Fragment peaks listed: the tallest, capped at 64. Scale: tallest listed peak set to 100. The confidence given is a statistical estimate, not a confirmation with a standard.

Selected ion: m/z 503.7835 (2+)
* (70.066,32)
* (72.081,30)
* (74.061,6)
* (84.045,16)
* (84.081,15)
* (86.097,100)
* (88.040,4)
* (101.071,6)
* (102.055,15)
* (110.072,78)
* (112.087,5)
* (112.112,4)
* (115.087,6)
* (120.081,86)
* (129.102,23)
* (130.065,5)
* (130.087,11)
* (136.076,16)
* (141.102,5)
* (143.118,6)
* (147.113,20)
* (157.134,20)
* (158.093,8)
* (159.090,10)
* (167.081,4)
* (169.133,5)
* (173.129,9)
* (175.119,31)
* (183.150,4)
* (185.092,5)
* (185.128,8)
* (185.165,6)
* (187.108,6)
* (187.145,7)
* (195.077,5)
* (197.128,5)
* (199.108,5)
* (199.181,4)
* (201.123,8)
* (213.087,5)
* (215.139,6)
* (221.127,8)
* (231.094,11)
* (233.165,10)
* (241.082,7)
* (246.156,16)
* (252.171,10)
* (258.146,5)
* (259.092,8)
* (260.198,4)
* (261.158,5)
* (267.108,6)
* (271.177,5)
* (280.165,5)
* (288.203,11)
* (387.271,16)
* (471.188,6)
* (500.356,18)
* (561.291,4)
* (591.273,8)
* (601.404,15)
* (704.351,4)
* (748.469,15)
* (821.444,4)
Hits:
* EEFTLVLR, probability 0.99
Chemical formula: C46H75N11O14
Mass error: +2.9 ppm
Cleavages seen: 6 of 7
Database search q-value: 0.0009
Source protein: Ig-like and fibronectin type-III domain-containing protein 2 (igdb-2, O18023)
Residues: 135-142
Order not fixed by the main ion series: none
Explained peaks: 86.097 immonium L/I, 120.081 immonium F, 175.119 y1, 72.081 immonium V, 500.356 y4, 84.045 immonium E-H2O, 387.271 y3, 601.404 y5, 102.055 a1, 748.469 y6, 288.203 y2, 259.092 b2, 158.093 y1-NH3, 187.145 internal-TL-CO, 241.082 b2-H2O, 215.139 internal-TL, 74.061 immonium T, 271.177 y2-NH3, 112.087 immonium R-NH3, 197.128 internal-TL-H2O

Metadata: The study's record names Caenorhabditis elegans and Homo sapiens. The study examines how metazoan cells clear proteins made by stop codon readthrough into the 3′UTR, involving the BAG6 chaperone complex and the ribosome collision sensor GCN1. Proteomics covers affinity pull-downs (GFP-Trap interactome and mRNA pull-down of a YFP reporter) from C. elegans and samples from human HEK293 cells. For digestion, trypsin was used. The measurements used Q Exactive HF as the mass spectrometer and HCD for fragmentation.